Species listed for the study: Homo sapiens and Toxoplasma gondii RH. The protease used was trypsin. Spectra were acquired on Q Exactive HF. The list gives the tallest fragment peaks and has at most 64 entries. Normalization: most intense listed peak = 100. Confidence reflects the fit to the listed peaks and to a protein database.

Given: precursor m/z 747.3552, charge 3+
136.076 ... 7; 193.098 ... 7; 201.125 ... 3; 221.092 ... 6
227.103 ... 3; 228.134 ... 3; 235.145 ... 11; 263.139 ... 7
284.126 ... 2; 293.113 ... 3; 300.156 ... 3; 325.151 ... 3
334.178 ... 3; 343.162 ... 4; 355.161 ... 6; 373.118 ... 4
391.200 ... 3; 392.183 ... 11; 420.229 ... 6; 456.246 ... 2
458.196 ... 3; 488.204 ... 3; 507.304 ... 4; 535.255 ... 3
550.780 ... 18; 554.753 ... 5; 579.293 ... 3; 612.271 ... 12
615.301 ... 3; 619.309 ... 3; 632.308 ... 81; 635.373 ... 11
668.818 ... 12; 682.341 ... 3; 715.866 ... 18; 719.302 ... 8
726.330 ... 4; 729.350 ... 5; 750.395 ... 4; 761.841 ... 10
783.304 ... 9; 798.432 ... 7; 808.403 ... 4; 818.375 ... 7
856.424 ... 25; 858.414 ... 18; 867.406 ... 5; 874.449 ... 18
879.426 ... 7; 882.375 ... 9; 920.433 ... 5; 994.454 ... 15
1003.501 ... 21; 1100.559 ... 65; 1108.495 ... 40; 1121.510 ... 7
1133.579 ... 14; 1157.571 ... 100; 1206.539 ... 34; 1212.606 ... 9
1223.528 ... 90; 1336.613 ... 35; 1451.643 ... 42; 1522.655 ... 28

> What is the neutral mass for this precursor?
2239.044 Da, i.e. (m/z − 1.00728) × 3.

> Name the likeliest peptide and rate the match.
VYEVNLADLN[Deamidated]NDEDQGFRK (0.99)

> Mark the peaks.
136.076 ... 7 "imm(Y)"; 193.098 ... 7 "unknown"; 201.125 ... 3 "unknown"; 221.092 ... 6 "unknown"
227.103 ... 3 "unknown"; 228.134 ... 3 "unknown"; 235.145 ... 11 "a2"; 263.139 ... 7 "b2"
284.126 ... 2 "unknown"; 293.113 ... 3 "unknown"; 300.156 ... 3 "internal LAD"; 325.151 ... 3 "internal EVN-H2O"
334.178 ... 3 "unknown"; 343.162 ... 4 "internal EVN"; 355.161 ... 6 "unknown"; 373.118 ... 4 "unknown"
391.200 ... 3 "unknown"; 392.183 ... 11 "b3"; 420.229 ... 6 "unknown"; 456.246 ... 2 "internal EVNL"
458.196 ... 3 "unknown"; 488.204 ... 3 "unknown"; 507.304 ... 4 "y4"; 535.255 ... 3 "unknown"
550.780 ... 18 "unknown"; 554.753 ... 5 "y9^2+"; 579.293 ... 3 "unknown"; 612.271 ... 12 "y10^2+"
615.301 ... 3 "unknown"; 619.309 ... 3 "unknown"; 632.308 ... 81 "unknown"; 635.373 ... 11 "y5"
668.818 ... 12 "y11^2+"; 682.341 ... 3 "unknown"; 715.866 ... 18 "unknown"; 719.302 ... 8 "unknown"
726.330 ... 4 "y12^2+"; 729.350 ... 5 "unknown"; 750.395 ... 4 "y6"; 761.841 ... 10 "y13^2+"
783.304 ... 9 "unknown"; 798.432 ... 7 "unknown"; 808.403 ... 4 "unknown"; 818.375 ... 7 "y14^2+"
856.424 ... 25 "unknown"; 858.414 ... 18 "unknown"; 867.406 ... 5 "unknown"; 874.449 ... 18 "unknown"
879.426 ... 7 "y7"; 882.375 ... 9 "unknown"; 920.433 ... 5 "unknown"; 994.454 ... 15 "y8"
1003.501 ... 21 "unknown"; 1100.559 ... 65 "unknown"; 1108.495 ... 40 "y9"; 1121.510 ... 7 "unknown"
1133.579 ... 14 "unknown"; 1157.571 ... 100 "unknown"; 1206.539 ... 34 "unknown"; 1212.606 ... 9 "unknown"
1223.528 ... 90 "y10"; 1336.613 ... 35 "y11"; 1451.643 ... 42 "y12"; 1522.655 ... 28 "y13"